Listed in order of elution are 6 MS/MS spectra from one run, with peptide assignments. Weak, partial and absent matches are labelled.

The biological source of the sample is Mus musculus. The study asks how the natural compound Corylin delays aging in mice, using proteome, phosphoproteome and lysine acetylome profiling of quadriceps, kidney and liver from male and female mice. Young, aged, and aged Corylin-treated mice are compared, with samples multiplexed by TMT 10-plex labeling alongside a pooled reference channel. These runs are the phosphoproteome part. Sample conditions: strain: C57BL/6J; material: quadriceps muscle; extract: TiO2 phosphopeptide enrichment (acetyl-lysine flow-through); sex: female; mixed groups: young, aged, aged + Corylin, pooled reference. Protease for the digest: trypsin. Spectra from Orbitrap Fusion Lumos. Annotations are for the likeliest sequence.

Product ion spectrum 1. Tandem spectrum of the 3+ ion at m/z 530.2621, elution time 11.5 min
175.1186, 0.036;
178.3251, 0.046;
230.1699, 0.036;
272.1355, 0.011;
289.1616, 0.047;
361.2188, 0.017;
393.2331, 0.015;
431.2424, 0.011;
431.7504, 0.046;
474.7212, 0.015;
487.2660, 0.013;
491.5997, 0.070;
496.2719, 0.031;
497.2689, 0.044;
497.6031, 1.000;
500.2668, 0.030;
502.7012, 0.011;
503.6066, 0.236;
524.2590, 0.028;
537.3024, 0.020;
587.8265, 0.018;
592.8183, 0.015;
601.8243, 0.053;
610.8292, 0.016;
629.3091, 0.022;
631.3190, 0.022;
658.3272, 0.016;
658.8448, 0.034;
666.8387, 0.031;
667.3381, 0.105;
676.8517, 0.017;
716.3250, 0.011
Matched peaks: p-H3PO4+++ at 497.6031 | b7-H3PO4++ at 601.8243 | y2 at 289.1616 | y5++ at 431.7504 | intact tag at 230.1699 | y1 at 175.1186 | b8-H3PO4++ at 658.8448 | y6++ at 496.2719 | b3-H3PO4 at 500.2668 | p-H2O+++ at 524.2590 | b4-H3PO4 at 629.3091 | b6-H3PO4++ at 537.3024 | y6-H2O++ at 487.2660 | b2 at 431.2424 | y2-NH3 at 272.1355
Match: (+229.16)-SNS(+79.97)ESK(+229.16)ENR (very likely, 85%) or (+229.16)-S(+79.97)NSESK(+229.16)ENR (long shot, 10%)
Modifications: a TMT 6/10/11-plex tag on the N-terminus, phosphorylation on S3 and a TMT 6/10/11-plex tag on K6
Protein's organism: Mus musculus
Residues whose order the peaks leave open: S1-N2, S5-E7

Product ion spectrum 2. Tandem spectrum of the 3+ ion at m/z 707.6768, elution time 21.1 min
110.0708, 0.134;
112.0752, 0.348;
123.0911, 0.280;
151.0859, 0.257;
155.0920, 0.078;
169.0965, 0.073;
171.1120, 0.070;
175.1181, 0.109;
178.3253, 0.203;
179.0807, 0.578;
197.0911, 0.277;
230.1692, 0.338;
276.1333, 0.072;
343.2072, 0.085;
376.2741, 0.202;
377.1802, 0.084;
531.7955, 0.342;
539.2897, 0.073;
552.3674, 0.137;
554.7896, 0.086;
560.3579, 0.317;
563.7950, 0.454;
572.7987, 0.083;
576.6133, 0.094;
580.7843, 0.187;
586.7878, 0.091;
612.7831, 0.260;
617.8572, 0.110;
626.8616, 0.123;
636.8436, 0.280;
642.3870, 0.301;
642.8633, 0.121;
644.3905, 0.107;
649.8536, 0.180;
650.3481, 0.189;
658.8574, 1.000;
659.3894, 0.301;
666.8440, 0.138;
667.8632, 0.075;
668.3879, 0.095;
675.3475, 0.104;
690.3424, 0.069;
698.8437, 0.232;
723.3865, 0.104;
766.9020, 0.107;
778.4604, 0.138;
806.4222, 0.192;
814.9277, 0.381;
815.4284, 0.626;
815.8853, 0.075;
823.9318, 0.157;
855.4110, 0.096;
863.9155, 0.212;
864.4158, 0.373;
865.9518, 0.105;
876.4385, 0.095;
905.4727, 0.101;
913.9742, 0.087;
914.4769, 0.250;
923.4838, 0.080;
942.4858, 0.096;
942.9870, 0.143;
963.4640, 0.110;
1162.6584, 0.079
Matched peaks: y15-H3PO4++ 13C at 815.4284 | b2-H2O at 179.0807 | y15-H3PO4++ at 814.9277 | y15++ 13C at 864.4158 | a1 at 112.0752 | intact tag at 230.1692 | y3 at 560.3579 | b2 at 197.0911 | y15++ at 863.9155 | y1 at 376.2741 | y18-H3PO4++ 13C at 942.9870 | y18-H3PO4++ at 942.4858 | y15-NH3++ at 855.4110 | y17-H3PO4++ at 913.9742 | b4-H2O at 377.1802 | a2 at 169.0965 | b3-H2O at 276.1333
Match: (+42.01)-PGPTPSGTNVGSSGRS(+79.97)PSK(+229.16) (toss-up, 50%) or (+42.01)-PGPTPSGTNVGS(+79.97)SGRSPSK(+229.16) (long shot, 10%) or (+42.01)-PGPTPS(+79.97)GTNVGSSGRSPSK(+229.16) (long shot, 10%) or (+42.01)-PGPTPSGTNVGSS(+79.97)GRSPSK(+229.16) (long shot, 10%) or other (long shot, 20%)

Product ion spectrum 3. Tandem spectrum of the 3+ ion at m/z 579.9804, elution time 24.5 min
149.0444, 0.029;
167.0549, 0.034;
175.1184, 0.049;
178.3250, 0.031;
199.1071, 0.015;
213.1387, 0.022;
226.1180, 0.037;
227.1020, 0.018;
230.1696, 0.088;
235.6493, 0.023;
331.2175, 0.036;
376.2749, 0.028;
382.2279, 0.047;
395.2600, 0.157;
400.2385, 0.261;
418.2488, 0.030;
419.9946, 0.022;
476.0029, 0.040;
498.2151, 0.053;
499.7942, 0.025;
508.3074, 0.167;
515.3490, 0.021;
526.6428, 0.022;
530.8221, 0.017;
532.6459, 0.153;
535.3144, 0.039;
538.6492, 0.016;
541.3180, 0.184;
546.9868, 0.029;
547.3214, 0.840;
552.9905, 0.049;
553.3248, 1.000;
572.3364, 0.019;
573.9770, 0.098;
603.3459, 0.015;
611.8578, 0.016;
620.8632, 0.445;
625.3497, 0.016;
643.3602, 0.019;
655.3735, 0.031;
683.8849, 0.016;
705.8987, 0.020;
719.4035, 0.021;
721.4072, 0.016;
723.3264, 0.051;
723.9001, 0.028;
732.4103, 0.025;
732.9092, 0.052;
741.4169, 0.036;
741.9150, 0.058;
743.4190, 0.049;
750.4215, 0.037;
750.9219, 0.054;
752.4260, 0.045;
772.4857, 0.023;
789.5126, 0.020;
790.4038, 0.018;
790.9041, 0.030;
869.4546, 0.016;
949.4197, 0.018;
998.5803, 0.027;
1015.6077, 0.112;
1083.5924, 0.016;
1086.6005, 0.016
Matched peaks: p-H3PO4+++ at 547.3214 | y9++ at 620.8632 | b2-H3PO4 at 400.2385 | y7++ at 508.3074 | y5++ at 395.2600 | y7 at 1015.6077 | p-H2O+++ at 573.9770 | intact tag at 230.1696 | b2 at 498.2151 | b4 at 723.3264 | y1 at 175.1184 | int. PQ at 226.1180 | b1 at 331.2175 | y10-H3PO4++ at 655.3735 | y7-NH3 at 998.5803 | y7-NH3++ at 499.7942 | y5-NH3 at 772.4857 | y2-NH3 at 515.3490 | y5 at 789.5126 | y8++ at 572.3364 | int. PE at 227.1020 | b6 at 949.4197 | b4-H3PO4 at 625.3497 | y9-H2O++ at 611.8578 | int. PE-CO at 199.1071
Match: (+229.16)-TS(+79.97)PQPESGIK(+229.16)R (near certain, 99%)
Modifications: a TMT 6/10/11-plex tag on the N-terminus, phosphorylation on S2 and a TMT 6/10/11-plex tag on K10
Protein's organism: Mus musculus
Residues whose order the peaks leave open: P5-E6, S7-K10

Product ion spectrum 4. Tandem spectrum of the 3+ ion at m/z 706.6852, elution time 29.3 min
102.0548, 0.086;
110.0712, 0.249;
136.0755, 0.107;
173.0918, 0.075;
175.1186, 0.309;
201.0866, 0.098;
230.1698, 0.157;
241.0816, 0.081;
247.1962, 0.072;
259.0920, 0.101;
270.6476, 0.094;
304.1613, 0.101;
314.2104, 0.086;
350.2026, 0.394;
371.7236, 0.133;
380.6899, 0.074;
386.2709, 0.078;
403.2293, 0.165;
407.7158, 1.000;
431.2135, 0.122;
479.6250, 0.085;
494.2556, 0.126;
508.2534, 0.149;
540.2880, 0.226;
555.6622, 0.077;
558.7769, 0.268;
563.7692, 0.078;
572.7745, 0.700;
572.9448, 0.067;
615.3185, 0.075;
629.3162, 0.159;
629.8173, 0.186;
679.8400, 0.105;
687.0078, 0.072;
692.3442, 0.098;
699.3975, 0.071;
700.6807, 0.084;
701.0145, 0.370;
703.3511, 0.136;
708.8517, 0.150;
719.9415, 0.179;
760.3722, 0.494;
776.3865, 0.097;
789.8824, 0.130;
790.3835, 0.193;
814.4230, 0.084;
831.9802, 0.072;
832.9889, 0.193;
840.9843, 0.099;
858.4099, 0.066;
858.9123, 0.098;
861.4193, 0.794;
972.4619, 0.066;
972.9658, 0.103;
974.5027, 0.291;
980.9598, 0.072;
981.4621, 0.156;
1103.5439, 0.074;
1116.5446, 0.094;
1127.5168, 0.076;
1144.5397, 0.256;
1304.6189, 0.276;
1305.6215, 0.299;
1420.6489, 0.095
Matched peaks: b5++ at 407.7158 | y7 at 861.4193 | b9++ at 572.7745 | y6 at 760.3722 | b4++ at 350.2026 | p-NH3+++ at 701.0145 | y1 at 175.1186 | y12 13C at 1305.6215 | y8 at 974.5027 | y12 at 1304.6189 | b9 at 1144.5397 | H immonium at 110.0712 | y4 at 540.2880 | b13++ 13C at 790.3835 | b10++ 13C at 629.8173 | y3 at 403.2293 | b10++ at 629.3162 | intact tag at 230.1698 | b8++ at 508.2534 | y5 at 703.3511 | b13++ at 789.8824 | y7++ at 431.2135 | Y immonium at 136.0755 | b11++ at 679.8400 | b16++ 13C at 972.9658 | y2 at 304.1613 | b14++ 13C at 858.9123 | y4++ at 270.6476 | a9 at 1116.5446 | E immonium at 102.0548 | p-H2O+++ at 700.6807 | b5 at 814.4230 | b1 at 386.2709 | b9-H2O++ at 563.7692 | b9-NH3 at 1127.5168 | y6++ at 380.6899 | y9 at 1103.5439 | b4 at 699.3975 | b16++ at 972.4619 | b14++ at 858.4099
Match: (+229.16)-RPTDDGGSEITGYHVER (near certain, 99%)
Modifications: a TMT 6/10/11-plex tag on the N-terminus
Protein's organism: Mus musculus
Residues whose order the peaks leave open: P2-D4, G6-S8

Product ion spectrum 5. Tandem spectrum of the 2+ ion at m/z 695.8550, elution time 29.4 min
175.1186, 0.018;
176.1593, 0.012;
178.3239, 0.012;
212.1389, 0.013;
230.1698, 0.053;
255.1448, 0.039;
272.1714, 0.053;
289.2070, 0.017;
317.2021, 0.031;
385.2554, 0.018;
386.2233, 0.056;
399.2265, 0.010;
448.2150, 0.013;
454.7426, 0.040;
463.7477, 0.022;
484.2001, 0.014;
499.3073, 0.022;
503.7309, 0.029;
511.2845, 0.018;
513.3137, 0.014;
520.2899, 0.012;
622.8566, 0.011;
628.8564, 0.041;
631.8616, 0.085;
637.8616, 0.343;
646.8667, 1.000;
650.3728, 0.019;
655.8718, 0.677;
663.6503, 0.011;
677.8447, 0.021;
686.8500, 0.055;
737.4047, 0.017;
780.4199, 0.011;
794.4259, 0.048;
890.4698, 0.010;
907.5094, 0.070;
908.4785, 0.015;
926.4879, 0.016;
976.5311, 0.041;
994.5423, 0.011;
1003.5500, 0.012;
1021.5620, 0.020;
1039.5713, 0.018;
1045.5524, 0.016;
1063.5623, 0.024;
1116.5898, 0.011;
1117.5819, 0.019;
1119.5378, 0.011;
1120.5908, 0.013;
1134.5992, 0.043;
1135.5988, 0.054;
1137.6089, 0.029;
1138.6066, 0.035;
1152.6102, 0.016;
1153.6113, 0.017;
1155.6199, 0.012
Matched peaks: p-H3PO4++ at 646.8667 | y8 at 907.5094 | b2-H3PO4 at 386.2233 | p-H2O++ at 686.8500 | y2 at 272.1714 | intact tag at 230.1698 | y7 at 794.4259 | y9-H3PO4 at 976.5311 | b7-H3PO4++ at 454.7426 | y2-NH3 at 255.1448 | b1 at 317.2021 | b7++ at 503.7309 | b3-H3PO4 at 499.3073 | b8-H3PO4 at 1021.5620 | y5 at 650.3728 | b8-H3PO4++ at 511.2845 | y1 at 175.1186 | y3 at 385.2554 | a1 at 289.2070 | y6 at 737.4047 | b7-H3PO4 at 908.4785 | y4 at 513.3137 | b2 at 484.2001 | b8 at 1119.5378 | b6-H3PO4 at 780.4199
Match: (+229.16)-SS(+79.97)LGSHQLPR (likely, 70%) or (+229.16)-S(+79.97)SLGSHQLPR (long shot, 30%)
Protein's organism: Mus musculus

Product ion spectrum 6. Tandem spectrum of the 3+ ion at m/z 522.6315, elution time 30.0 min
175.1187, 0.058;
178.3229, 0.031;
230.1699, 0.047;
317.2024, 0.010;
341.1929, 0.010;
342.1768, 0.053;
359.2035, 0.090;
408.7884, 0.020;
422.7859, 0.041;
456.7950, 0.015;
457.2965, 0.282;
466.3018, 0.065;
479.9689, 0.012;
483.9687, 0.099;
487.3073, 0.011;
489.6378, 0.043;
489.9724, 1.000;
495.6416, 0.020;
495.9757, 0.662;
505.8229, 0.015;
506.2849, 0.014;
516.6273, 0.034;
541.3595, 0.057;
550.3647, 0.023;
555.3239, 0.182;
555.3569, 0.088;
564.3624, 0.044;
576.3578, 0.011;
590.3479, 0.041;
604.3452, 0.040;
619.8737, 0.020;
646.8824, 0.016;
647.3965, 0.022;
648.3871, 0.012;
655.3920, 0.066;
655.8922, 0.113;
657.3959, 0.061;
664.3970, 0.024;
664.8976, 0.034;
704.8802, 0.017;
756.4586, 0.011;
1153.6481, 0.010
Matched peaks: p-H3PO4+++ at 489.9724 | b5-H3PO4++ at 457.2965 | y5 at 555.3239 | y3 at 359.2035 | b7-H3PO4++ at 555.3569 | y1 at 175.1187 | y3-NH3 at 342.1768 | intact tag at 230.1699 | b4++ at 422.7859 | b7++ at 604.3452 | p-H2O+++ at 516.6273 | b9-H3PO4++ at 647.3965 | b6-H3PO4++ at 505.8229 | b5++ at 506.2849 | b3 at 487.3073 | y9-H3PO4++ at 576.3578 | b1 at 317.2024 | y3-H2O at 341.1929
Match: (+229.16)-SGLK(+229.16)S(+79.97)PVPSR (near certain, 99%)
Modifications: a TMT 6/10/11-plex tag on the N-terminus, a TMT 6/10/11-plex tag on K4 and phosphorylation on S5
Protein's organism: Mus musculus
Residues whose order the peaks leave open: G2-L3, P6-V7, P8-S9